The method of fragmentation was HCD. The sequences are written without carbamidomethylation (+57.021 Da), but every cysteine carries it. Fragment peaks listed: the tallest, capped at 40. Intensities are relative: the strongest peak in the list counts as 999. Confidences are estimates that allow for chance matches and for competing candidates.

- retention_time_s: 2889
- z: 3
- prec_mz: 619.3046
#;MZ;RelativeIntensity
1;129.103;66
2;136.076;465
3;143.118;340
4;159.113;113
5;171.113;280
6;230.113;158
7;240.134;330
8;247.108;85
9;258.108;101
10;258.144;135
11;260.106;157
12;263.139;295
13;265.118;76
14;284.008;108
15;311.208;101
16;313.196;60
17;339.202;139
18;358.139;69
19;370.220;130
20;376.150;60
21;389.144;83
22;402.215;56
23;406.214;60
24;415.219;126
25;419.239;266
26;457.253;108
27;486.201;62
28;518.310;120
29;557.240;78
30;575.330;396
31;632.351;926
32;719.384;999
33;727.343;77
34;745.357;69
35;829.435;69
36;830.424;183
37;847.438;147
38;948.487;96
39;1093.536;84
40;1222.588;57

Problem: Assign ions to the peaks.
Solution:
* 719.384 = y(7)
* 632.351 = y(6)
* 136.076 = Imm-Y
* 575.330 = y(5)
* 143.118 = a(2)
* 240.134 = b(3)-H2O
* 263.139 = y(2)
* 171.113 = b(2)
* 419.239 = y(3)
* 230.113 = int. TQ
* 260.106 = int. MQ
* 847.438 = y(8)
* 339.202 = b(4)-H2O
* 258.144 = b(3)
* 370.220 = int. GGVR
* 415.219 = y(8)-H2O^2
* 518.310 = y(4)
* 258.108 = int. QE
* 948.487 = y(9)
* 247.108 = int. YT-H2O
* 1093.536 = y(10)-H2O
* 727.343 = b(7)-H2O
* 265.118 = int. YT
* 745.357 = b(7)
* 829.435 = y(8)-H2O
* 313.196 = int. GVR
* 1222.588 = y(11)-H2O
* 402.215 = y(3)-NH3

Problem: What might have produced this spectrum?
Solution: VASVMQEYTQSGGVRPF [0.99]